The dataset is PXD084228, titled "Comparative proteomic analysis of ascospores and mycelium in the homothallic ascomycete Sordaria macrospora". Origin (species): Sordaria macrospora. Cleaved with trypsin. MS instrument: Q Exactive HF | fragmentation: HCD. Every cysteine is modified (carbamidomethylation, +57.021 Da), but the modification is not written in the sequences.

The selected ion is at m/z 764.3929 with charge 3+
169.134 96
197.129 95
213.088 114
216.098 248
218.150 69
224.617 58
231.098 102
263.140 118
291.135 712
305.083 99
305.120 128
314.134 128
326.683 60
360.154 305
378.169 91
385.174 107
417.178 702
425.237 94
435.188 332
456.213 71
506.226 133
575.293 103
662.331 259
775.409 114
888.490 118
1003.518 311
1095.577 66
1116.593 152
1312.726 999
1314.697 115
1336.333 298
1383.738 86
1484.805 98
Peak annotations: 169.134 is int PV-28; 197.129 is int PV; 213.088 is int TE-18; 216.098 is int SGA; 218.150 is y(2); 231.098 is int TE; 263.140 is a(2); 291.135 is b(2); 360.154 is b(3)-18; 378.169 is b(3); 417.178 is b(4)-18; 425.237 is int PVID; 435.188 is b(4); 506.226 is b(5); 575.293 is y(5); 662.331 is y(6); 775.409 is y(7); 888.490 is y(8); 1003.518 is y(9); 1116.593 is y(10); 1312.726 is y(12); 1383.738 is y(13); 1484.805 is y(14)
Peptide call: [+27.9949]-YVSGAATETAPVIDLLSHGYAK (probable)
Mods: formylation on the N-terminus | Elemental formula: C103H159N25O34 | Precursor error: +3.8 ppm | Matched intensity: 83% | Backbone bonds with an ion: 14 of 21 | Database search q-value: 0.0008 | Organism: Sordaria macrospora | Measured neutral mass: 2290.157 Da | Order taken from the database: Y1-V2, A6-E8, P11-V12, H18-Y20, A21-K22